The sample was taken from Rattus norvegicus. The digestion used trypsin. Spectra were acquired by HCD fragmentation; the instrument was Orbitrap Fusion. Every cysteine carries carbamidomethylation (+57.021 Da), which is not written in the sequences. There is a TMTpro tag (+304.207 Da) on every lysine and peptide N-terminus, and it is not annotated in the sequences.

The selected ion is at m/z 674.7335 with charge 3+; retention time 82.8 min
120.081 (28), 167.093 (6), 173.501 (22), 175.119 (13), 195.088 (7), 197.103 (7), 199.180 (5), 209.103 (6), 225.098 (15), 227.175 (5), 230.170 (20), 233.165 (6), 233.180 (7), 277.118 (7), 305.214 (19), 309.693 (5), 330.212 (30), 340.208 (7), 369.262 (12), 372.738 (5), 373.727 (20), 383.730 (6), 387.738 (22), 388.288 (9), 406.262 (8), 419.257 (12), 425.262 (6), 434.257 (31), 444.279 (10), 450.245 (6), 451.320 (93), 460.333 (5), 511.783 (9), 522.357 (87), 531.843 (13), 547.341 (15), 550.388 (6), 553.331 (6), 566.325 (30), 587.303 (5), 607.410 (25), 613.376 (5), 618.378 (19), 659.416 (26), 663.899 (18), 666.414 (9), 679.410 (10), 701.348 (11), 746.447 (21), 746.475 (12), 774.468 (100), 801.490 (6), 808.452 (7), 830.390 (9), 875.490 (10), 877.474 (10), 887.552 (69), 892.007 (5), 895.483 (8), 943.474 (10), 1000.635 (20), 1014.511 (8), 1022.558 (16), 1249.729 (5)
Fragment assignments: immonium F (120.081) | internal-SH-CO (197.103) | internal-LI-CO (199.180) | internal-HA (209.103) | internal-SH (225.098) | internal-LI (227.175) | internal-FE (277.118) | whole tag (305.214) | y3++ (330.212) | y4++ (373.727) | a1 (406.262) | b1 (434.257) | y1 (451.320) | y6++ (511.783) | y2 (522.357) | b2 (547.341) | b3 (618.378) | y3 (659.416) | y4 (746.447) | a5 (746.475) | b5 (774.468) | y5 (875.490) | b6 (887.552) | b7 (1000.635) | y6 (1022.558)
Interpretation: ELAGVLIFESHAK
Confidence: 99%
Share of listed intensity explained: 63%
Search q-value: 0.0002
From protein: Rap guanine nucleotide exchange factor 4 (Rapgef4, D3KR63)
Precursor neutral mass: 2021.179 Da